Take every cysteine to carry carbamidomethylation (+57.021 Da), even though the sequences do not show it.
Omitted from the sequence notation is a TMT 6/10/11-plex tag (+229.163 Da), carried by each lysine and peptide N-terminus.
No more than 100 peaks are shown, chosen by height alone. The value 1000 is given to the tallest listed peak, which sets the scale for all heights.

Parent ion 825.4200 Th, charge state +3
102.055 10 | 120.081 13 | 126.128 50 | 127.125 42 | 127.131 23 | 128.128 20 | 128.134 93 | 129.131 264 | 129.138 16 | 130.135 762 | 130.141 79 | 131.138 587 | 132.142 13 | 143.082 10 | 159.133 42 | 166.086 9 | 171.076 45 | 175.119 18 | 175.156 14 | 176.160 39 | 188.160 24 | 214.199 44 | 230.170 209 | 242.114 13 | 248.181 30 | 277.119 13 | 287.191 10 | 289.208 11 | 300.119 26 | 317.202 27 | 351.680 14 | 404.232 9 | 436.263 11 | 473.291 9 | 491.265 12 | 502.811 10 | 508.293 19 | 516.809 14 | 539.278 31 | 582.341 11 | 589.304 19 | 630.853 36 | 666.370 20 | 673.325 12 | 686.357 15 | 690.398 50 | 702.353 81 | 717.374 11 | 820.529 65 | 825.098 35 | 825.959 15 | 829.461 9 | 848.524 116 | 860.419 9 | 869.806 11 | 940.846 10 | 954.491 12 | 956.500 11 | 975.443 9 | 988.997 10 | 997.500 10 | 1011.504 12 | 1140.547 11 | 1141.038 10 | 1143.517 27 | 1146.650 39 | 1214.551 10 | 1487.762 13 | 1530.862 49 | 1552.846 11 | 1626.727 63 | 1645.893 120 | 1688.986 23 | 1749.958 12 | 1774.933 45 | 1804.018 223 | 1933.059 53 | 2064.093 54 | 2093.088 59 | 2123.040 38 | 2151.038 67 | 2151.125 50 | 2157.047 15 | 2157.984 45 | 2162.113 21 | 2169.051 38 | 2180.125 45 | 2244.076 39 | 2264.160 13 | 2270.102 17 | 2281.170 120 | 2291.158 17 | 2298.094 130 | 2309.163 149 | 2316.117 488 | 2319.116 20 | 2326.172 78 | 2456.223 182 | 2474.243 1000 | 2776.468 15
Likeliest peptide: SSSKPSNNAKDECSEF
Conf.: confident
Alternatives: none found
Monoisotopic mass: 2473.2364 Da; Mass error: +0.7 ppm; Matched intensity: 66%; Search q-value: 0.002; Source protein: Serine protease inhibitor Kazal-type 5 (SPINK5, Q9NQ38); Position in protein: 904-919; Taxon: Homo sapiens; Peptide ends: one end was not made by the enzyme; Order not fixed by the main ion series: none
Peak assignments: 2474.243 [precursor], 130.135 [reporter], 131.138 [reporter], 129.131 [reporter], 1804.018 [b11], 230.170 [intact tag], 2309.163 [b15], 2281.170 [a15], 848.524 [b4], 128.134 [reporter], 130.141 [reporter], 820.529 [a4], 1626.727 [y12], 2093.088 [b13], 1933.059 [b12], 126.128 [reporter], 2180.125 [b14], 127.125 [reporter], 1146.650 [b7], 630.853 [b8 2+], 1143.517 [y7], 317.202 [b1], 1688.986 [b10], 127.131 [reporter], 2162.113 [b14-H2O], 666.370 [b9 2+], 128.128 [reporter], 508.293 [b6-NH3 2+], 2291.158 [b15-H2O], 129.138 [reporter], 516.809 [b6 2+], 277.119 [y2-H2O], 120.081 [F immonium], 132.142 [reporter M+1], 491.265 [b3], 289.208 [a1], 1214.551 [y8], 102.055 [E immonium], 166.086 [y1], 404.232 [b2], 473.291 [b5 2+]

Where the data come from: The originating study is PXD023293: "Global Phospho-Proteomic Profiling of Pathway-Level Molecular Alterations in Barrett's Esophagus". The sample material stems from Homo sapiens. Recorded for this sample: material: esophageal biopsy; multiplexed: Barrett's esophagus, paired adjacent normal and non-Barrett's control biopsies. Protein digestion was performed with trypsin. Instrument of acquisition: Q Exactive HF-X. These are deconvoluted peaks, so an ion of higher charge, the precursor included, can appear at its 1+ m/z.